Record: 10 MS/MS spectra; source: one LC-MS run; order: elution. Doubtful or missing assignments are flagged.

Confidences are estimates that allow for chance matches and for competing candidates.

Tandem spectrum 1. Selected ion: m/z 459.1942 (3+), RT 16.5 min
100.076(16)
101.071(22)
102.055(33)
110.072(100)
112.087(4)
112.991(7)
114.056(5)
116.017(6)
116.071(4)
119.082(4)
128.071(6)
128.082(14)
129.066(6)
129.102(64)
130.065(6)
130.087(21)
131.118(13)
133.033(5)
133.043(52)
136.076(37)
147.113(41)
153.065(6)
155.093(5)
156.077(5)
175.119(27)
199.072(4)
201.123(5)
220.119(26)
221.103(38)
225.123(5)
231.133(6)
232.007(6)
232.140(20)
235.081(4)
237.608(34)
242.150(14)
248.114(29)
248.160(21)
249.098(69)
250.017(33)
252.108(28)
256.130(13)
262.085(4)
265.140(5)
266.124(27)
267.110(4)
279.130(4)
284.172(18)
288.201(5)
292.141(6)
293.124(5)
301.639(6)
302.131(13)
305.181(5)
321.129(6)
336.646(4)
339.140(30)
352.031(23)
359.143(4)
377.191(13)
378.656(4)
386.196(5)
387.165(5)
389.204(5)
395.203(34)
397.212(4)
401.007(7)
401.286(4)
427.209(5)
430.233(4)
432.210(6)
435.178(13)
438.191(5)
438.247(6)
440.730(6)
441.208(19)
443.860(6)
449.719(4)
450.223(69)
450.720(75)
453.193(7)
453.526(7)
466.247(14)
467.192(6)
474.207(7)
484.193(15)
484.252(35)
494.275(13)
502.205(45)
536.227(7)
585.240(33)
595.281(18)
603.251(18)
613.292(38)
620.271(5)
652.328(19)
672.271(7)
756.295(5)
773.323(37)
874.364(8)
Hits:
1. HNSYTC[+57.0215]EAT[+27.9949]HK (prob. 90%)
Modifications: carbamidomethylation on C6 and formylation on T9 | Elemental formula: C56H82N18O21S | Precursor error: -1.1 ppm | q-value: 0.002 | Observed mass: 1374.561 Da | Order taken from the database: H1-N2, A8-T9
Assignments:
102.055: immonium E
110.072: immonium H
129.102: y1-H2O
130.087: y1-NH3
133.043: immonium C(cam)
136.076: immonium Y
147.113: y1
235.081: b2-NH3
252.108: b2
284.172: y2
293.124: b5-H2O 2+
302.131: b5 2+
321.129: b3-H2O
339.140: b3
378.656: y6-NH3 2+
387.165: y6 2+
395.203: y3-H2O
453.193: precursor-H2O 3+
453.526: precursor-H2O 3+ M+1
474.207: a4
484.193: b4-H2O
484.252: y4
502.205: b4
585.240: b5-H2O
595.281: y5-H2O
603.251: b5
613.292: y5
756.295: y6-NH3
773.323: y6
874.364: y7

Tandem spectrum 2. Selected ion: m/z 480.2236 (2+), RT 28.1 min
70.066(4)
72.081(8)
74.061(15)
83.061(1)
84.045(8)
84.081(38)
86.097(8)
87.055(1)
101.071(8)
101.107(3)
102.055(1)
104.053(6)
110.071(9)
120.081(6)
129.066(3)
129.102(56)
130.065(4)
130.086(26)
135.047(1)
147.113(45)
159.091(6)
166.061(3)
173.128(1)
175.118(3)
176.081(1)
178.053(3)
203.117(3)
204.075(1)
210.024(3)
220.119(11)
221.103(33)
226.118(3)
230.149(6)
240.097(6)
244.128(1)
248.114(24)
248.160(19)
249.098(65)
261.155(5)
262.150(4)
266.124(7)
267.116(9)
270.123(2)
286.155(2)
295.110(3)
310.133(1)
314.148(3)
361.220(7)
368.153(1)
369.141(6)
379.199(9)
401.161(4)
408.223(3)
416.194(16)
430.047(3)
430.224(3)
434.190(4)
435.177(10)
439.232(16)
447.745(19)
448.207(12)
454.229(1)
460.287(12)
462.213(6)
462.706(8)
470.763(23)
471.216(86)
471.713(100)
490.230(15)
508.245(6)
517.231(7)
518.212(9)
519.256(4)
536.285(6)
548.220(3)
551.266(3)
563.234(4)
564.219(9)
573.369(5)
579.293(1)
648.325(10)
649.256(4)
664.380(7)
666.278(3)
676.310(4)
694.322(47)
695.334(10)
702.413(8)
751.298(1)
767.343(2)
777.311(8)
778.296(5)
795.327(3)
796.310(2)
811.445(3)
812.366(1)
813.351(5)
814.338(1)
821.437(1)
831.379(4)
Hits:
1. QHWT[+27.9949]MTK (prob. 90%)
Modifications: formylation on T4 | Elemental formula: C42H62N12O12S | Precursor error: -0.5 ppm | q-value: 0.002 | Observed mass: 958.433 Da | Order taken from the database: none
Assignments:
74.061: immonium T
84.045: immonium Q-NH3
84.081: immonium K-NH3
101.071: a1
101.107: immonium K
104.053: immonium M
110.071: immonium H
129.102: y1-H2O
130.086: y1-NH3
147.113: y1
159.091: immonium W
230.149: y2-H2O
248.114: b2-H2O
248.160: y2
249.098: b2-NH3
266.124: b2
379.199: y3
416.194: y6 2+
434.190: b3-H2O
435.177: b3-NH3
471.216: precursor-H2O 2+
471.713: precursor-NH3 2+
490.230: y4-H2O
508.245: y4
548.220: int. WT[+27.9949]MT
563.234: b4-H2O
564.219: b4-NH3
676.310: y5-H2O
694.322: y5
795.327: b6-H2O
796.310: b6-NH3
831.379: y6

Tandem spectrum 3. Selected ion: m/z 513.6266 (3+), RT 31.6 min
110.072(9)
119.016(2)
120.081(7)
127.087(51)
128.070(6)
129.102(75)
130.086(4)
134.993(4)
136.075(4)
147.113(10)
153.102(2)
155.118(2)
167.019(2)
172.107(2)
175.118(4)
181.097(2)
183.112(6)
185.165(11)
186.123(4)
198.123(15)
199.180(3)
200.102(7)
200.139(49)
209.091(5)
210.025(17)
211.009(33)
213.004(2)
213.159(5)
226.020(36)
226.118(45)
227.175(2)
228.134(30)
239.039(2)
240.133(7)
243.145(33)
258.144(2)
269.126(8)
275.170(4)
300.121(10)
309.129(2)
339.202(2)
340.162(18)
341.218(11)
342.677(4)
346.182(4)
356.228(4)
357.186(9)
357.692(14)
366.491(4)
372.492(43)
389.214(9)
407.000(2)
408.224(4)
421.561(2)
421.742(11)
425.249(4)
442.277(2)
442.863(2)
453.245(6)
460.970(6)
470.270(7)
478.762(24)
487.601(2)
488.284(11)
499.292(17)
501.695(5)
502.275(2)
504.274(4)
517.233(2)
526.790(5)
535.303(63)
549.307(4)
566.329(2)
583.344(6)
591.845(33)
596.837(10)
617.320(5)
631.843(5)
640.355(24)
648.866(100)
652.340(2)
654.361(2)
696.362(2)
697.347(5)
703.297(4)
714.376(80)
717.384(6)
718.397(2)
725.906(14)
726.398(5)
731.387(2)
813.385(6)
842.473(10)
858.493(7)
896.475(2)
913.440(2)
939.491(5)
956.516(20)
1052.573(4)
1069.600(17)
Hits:
1. AK[+43.0058]NILNKPEVNQK (prob. 90%)
Modifications: carbamylation on K2 | Elemental formula: C66H115N21O21 | Precursor error: +0.2 ppm | Observed mass: 1537.858 Da | Order taken from the database: A1-K2
Assignments:
129.102: y1-H2O
130.086: y1-NH3
147.113: y1
199.180: int. IL-CO
200.139: int. NI-CO
226.118: b2-NH3
227.175: int. IL
228.134: int. NI
243.145: b2
258.144: y2-NH3
275.170: y2
340.162: b3-NH3
341.218: int. NIL
356.228: int. LNK
357.186: b3
357.692: y6 2+
389.214: y3
421.742: y7 2+
442.277: a4
453.245: b4-NH3
470.270: b4
478.762: y8 2+
488.284: y4
526.790: y9-NH3 2+
535.303: y9 2+
566.329: b5-NH3
591.845: y10 2+
617.320: y5
640.355: y11-NH3 2+
648.866: y11 2+
696.362: y6-H2O
697.347: y6-NH3
714.376: y6
725.906: y12-NH3 2+
842.473: y7
939.491: y8-NH3
956.516: y8
1052.573: y9-NH3
1069.600: y9

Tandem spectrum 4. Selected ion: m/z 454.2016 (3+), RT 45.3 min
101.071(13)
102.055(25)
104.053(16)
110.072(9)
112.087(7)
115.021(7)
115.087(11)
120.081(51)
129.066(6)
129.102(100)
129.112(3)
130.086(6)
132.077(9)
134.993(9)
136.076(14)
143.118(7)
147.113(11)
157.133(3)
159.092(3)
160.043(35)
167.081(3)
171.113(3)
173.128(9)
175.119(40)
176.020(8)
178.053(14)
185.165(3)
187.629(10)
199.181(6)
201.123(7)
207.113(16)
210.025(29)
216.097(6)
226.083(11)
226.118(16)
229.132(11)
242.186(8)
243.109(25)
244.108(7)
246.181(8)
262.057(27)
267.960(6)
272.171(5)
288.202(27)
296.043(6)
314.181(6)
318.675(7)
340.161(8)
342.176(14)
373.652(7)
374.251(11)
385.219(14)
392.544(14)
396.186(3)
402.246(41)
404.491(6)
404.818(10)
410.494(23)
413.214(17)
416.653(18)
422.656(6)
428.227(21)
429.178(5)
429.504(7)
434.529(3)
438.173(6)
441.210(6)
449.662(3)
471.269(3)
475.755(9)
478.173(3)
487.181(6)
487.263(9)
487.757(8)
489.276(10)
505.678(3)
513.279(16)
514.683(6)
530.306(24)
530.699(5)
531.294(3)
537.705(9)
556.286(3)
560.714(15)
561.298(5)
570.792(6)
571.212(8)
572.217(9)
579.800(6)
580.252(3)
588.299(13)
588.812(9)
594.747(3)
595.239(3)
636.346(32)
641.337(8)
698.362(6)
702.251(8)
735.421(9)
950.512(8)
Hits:
1. IKFEMEQNLR plus an iron(III) ion in place of three protons (+52.911 Da), site not determined (prob. 90%)
Observed mass: 1359.583 Da
Assignments:
101.071: immonium Q
102.055: immonium E
104.053: immonium M
112.087: immonium R-NH3
120.081: immonium F
129.112: immonium R
175.119: y1
242.186: b2
288.202: y2
385.219: y3-NH3
402.246: y3
513.279: y4-NH3
530.306: y4
571.212: b4
641.337: y5-H2O
702.251: b5

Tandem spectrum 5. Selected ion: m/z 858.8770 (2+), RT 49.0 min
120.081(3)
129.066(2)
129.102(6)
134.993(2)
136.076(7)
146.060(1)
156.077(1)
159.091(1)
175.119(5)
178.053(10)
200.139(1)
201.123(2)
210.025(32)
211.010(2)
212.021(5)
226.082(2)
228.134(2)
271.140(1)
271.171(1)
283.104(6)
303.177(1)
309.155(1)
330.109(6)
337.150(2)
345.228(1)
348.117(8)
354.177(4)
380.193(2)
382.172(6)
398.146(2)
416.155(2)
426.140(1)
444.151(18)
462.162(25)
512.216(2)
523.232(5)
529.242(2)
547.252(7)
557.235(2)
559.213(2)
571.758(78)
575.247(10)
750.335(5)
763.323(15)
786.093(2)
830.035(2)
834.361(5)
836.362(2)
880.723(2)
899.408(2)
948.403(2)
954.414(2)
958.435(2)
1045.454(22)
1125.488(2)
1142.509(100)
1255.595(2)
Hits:
1. EW[+31.9898]NLPPNAPAC[+57.0215]MER (prob. 90%)
Modifications: dioxidation on W2 and carbamidomethylation on C11 | Elemental formula: C72H109N21O24S2 | Precursor error: -0.1 ppm | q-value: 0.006 | Observed mass: 1715.739 Da | Order taken from the database: E1-W2, P9-E13
Assignments:
159.091: immonium W
175.119: y1
200.139: int. NL-CO
228.134: int. NL
309.155: int. PPN
330.109: b2-H2O
348.117: b2
354.177: int. NAPA
380.193: int. PPNA
444.151: b3-H2O
462.162: b3
523.232: y9 2+
547.252: a4
557.235: b4-H2O
571.758: y10 2+
575.247: b4
763.323: y6
834.361: y7
948.403: y8
1045.454: y9
1125.488: y10-NH3
1142.509: y10
1255.595: y11

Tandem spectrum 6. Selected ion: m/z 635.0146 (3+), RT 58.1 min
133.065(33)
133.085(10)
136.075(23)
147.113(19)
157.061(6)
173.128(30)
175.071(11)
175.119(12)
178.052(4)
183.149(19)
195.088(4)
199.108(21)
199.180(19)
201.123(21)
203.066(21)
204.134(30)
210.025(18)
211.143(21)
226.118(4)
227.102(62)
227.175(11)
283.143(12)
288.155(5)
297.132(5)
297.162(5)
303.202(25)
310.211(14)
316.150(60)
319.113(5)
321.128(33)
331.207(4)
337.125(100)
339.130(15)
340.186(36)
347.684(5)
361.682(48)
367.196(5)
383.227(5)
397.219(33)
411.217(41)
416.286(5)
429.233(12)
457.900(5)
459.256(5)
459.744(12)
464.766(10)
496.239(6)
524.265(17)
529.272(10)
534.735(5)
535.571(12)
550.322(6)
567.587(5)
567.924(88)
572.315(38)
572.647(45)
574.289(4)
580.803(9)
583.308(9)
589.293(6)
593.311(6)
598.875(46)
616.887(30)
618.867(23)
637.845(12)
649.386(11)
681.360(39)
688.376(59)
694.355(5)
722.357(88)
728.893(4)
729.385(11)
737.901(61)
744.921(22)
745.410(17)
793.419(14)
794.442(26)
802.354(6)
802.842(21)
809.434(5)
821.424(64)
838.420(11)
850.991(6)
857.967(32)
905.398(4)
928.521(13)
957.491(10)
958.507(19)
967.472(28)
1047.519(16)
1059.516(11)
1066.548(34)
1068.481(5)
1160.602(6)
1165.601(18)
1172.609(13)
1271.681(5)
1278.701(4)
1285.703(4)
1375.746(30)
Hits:
1. SDLLLSGRDW[+15.9949]NTLIVGK (prob. 70%)
Observed mass: 1902.022 Da
Assignments:
147.113: y1
175.071: a2
203.066: b2
204.134: y2
288.155: a3
303.202: y3
316.150: b3
416.286: y4
429.233: b4
464.766: y8-H2O 2+
637.845: y11 2+
681.360: y12 2+
728.893: y13-H2O 2+
729.385: y13-NH3 2+
737.901: y13 2+
794.442: y14 2+
850.991: y15 2+
928.521: y8-H2O
957.491: b9

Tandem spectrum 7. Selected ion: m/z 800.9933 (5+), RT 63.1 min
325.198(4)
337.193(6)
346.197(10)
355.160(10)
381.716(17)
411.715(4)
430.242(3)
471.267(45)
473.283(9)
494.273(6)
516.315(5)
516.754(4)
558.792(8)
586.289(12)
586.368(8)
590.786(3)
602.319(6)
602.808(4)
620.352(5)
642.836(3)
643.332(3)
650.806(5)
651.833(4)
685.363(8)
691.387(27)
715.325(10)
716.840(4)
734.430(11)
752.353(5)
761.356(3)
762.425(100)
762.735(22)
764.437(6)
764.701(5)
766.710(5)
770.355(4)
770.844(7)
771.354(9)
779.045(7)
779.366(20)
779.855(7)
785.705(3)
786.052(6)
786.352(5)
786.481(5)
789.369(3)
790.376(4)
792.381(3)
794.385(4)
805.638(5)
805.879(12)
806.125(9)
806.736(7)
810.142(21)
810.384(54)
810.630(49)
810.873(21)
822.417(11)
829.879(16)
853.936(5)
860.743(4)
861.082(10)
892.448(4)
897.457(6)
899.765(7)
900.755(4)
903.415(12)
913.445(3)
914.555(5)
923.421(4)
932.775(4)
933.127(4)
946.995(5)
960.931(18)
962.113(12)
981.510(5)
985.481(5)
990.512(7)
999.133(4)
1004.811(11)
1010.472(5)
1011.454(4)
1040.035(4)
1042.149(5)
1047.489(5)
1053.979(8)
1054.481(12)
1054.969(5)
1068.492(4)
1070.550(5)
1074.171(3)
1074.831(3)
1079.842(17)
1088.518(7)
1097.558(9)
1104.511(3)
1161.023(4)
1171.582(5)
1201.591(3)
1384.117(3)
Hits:
1. APRPPTAAPQESVTFKDVSVDFTQEEWYHVDPAQR selected as M+2 (prob. 99%)
Modifications: none | Elemental formula: C179H264N48O57 | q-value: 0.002 | Observed mass: 3999.930 Da (M+2 peak) | Order taken from the database: A1-R3, P4-T6, T14-K16, E26-W27, P32-R35
Assignments:
325.198: b3
337.193: b7-H2O 2+
346.197: b7 2+
355.160: int. PQE
381.716: b8 2+
411.715: y7 2+
430.242: b9 2+
471.267: y4
494.273: b10 2+
558.792: b11 2+
586.289: y5
620.352: b6
642.836: b13-H2O 2+
643.332: b13-NH3 2+
650.806: y10 2+
651.833: b13 2+
685.363: y6
691.387: b7
715.325: y11 2+
734.430: a8
762.425: b8
770.355: y12-H2O 2+
770.844: y12-NH3 2+
779.366: y12 2+
822.417: y7
829.879: y13 2+
897.457: b17 2+
899.765: y22 3+
903.415: y14 2+
932.775: y23 3+
946.995: b18 2+
960.931: y15 2+
981.510: b19-H2O 2+
985.481: y8
990.512: b19 2+
1004.811: y25 3+
1010.472: y16 2+
1040.035: b20 2+
1047.489: y26 3+
1053.979: y17 2+
1054.481: y17 2+ M+1
1079.842: y27 3+
1097.558: b21 2+
1161.023: y19 2+

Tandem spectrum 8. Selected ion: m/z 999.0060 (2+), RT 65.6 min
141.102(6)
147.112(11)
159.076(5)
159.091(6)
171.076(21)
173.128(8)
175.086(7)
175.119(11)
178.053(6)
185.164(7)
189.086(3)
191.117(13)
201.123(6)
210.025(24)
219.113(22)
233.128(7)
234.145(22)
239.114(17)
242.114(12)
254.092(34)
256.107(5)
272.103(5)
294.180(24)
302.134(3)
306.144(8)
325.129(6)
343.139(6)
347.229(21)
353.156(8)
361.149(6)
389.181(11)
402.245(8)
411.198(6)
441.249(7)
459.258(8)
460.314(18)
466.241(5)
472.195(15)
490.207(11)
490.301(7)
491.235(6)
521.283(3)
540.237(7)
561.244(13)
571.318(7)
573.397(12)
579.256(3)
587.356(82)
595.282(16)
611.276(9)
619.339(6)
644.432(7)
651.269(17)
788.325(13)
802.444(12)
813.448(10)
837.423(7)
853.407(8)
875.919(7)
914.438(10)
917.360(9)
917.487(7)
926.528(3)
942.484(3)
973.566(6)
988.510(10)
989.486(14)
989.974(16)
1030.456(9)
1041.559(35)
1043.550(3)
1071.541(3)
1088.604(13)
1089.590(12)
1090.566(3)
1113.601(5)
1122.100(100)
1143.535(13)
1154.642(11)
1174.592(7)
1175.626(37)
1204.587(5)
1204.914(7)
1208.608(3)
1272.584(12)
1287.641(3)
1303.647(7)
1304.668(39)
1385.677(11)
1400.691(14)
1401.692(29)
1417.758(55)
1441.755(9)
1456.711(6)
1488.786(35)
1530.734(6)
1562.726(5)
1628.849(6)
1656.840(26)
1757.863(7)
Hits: unidentified
Observed mass: 1995.997 Da

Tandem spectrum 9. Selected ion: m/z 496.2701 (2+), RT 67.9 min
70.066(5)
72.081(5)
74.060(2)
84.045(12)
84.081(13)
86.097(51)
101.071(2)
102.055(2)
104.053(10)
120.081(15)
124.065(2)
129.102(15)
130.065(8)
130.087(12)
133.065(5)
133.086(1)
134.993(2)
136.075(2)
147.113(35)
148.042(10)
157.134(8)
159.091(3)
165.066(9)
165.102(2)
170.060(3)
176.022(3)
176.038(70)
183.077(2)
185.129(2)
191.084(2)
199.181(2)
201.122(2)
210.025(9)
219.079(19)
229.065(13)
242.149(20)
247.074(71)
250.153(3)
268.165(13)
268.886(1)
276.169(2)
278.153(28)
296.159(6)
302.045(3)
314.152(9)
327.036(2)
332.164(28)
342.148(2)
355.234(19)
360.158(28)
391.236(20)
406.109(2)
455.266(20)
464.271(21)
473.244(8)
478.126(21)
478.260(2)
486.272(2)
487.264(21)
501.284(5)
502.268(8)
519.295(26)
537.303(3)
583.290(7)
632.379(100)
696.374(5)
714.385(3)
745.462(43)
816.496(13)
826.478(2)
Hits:
1. [+27.9949]-M[+15.9949]AILQIMK (prob. 90%)
Modifications: formylation on the N-terminus and oxidation on M1 | Elemental formula: C43H78N10O12S2 | Precursor error: +1.4 ppm | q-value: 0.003 | Observed mass: 990.526 Da | Order taken from the database: none
Assignments:
84.045: immonium Q-NH3
84.081: immonium K-NH3
86.097: immonium L/I
101.071: immonium Q
104.053: immonium M
129.102: y1-H2O
130.087: y1-NH3
147.113: y1
148.042: a1
157.134: int. AI-CO
176.038: b1
183.077: b2-CH4SO
185.129: int. AI
219.079: a2
229.065: b2-H2O
242.149: int. LQ
247.074: b2
278.153: y2
296.159: b3-CH4SO
332.164: a3
342.148: b3-H2O
355.234: int. ILQ
360.158: b3
391.236: y3
464.271: precursor-CH4SO 2+
473.244: b4
486.272: int. LQIM
487.264: precursor-H2O 2+
501.284: y4-H2O
502.268: y4-NH3
519.295: y4
537.303: b5-CH4SO
583.290: b5-H2O
632.379: y5
696.374: b6-H2O
714.385: b6
745.462: y6
816.496: y7

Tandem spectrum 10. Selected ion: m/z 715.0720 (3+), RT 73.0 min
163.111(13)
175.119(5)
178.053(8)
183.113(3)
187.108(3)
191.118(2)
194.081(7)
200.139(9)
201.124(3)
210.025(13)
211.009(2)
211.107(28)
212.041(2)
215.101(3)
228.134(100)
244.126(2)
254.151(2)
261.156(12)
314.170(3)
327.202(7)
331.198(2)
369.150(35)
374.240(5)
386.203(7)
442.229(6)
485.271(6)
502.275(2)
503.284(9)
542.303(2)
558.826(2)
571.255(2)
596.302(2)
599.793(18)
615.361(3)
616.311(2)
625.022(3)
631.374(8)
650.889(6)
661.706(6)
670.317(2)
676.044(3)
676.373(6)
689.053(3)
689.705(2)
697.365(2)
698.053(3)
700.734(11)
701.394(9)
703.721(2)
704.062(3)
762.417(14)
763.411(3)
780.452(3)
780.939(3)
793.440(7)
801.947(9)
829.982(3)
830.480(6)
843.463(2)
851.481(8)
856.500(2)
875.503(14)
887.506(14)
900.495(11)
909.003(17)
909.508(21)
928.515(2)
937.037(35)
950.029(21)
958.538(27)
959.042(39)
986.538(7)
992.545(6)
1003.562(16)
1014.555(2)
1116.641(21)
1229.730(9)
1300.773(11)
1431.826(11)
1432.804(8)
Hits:
1. VQVDVK[+43.0058]MAILQIMKELNK (prob. 90%)
Modifications: carbamylation on K6 | Elemental formula: C94H167N25O27S2 | Precursor error: +1.7 ppm | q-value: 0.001 | Observed mass: 2142.194 Da | Order taken from the database: V1-Q2, K6-M7, N17-K18
Assignments:
187.108: int. VD-CO
200.139: a2
211.107: b2-NH3
215.101: int. VD
228.134: b2
244.126: y2-NH3
261.156: y2
314.170: int. VDV
327.202: b3
374.240: y3
386.203: int. DVK[+43.0058]
442.229: b4
485.271: y4-H2O
503.284: y4
558.826: y9 2+
615.361: y10 2+
631.374: y5
650.889: y11 2+
762.417: y6
793.440: y13-NH3 2+
801.947: y13 2+
851.481: y14 2+
875.503: y7
900.495: y15-NH3 2+
909.003: y15 2+
909.508: y15 2+ M+1
950.029: y16-NH3 2+
958.538: y16 2+
959.042: y16 2+ M+1
986.538: y8-NH3
1003.562: y8
1116.641: y9
1229.730: y10
1300.773: y11

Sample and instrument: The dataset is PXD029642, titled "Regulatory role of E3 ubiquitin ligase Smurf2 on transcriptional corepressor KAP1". Organism(s): Homo sapiens. The sample: strain: HEK293T; material: cells; genotype: FLAG-KAP1 overexpression. Protease: trypsin. Data were collected with HCD fragmentation on Q Exactive.